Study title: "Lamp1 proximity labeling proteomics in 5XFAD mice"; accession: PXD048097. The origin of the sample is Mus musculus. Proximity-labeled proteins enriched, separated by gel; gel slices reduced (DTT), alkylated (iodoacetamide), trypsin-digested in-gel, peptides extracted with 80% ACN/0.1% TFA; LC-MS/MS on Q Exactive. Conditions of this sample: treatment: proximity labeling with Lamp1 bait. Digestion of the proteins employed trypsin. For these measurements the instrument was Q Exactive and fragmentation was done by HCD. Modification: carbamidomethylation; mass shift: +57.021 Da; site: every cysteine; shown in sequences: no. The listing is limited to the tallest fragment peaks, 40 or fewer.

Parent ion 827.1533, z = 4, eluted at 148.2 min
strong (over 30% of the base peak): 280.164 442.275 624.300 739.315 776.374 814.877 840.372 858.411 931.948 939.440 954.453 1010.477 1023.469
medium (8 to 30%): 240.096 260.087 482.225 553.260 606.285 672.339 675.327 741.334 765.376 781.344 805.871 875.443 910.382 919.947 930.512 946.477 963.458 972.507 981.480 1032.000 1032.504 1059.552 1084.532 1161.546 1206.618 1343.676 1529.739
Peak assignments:
482.225,y_4
553.260,y_5
624.300,y_6
739.315,y_7
840.372,y_8
939.440,y_9
1010.477,y_10
781.344,b_7
910.382,b_8
1023.469,b_9
741.334,b_13^2
814.877,b_14^2
919.947,b_16^2
963.458,b_17^2
1084.532,b_19^2
606.285,y_6-18
675.327,y_7-64
776.374,y_8-64
875.443,y_9-64
946.477,y_10-64
805.871,b_14-18^2
954.453,b_17-18^2
Proposed sequence: GQEHTIDELKQDSFPISLEQAVTDAAM[Oxidation]TSK
Est. probability: 0.99
Also possible: -
Modifications: oxidation on M27
Chemical formula: C140H225N37O53S
Calculated monoisotopic mass: 3304.5769 Da
Precursor mass error: +2.2 ppm
Intensity explained: 59%
Bond coverage: 15 of 29
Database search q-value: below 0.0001
Protein: Microtubule-associated protein 2 (Map2, P20357)
Species: Mus musculus
Observed mass: 3304.584 Da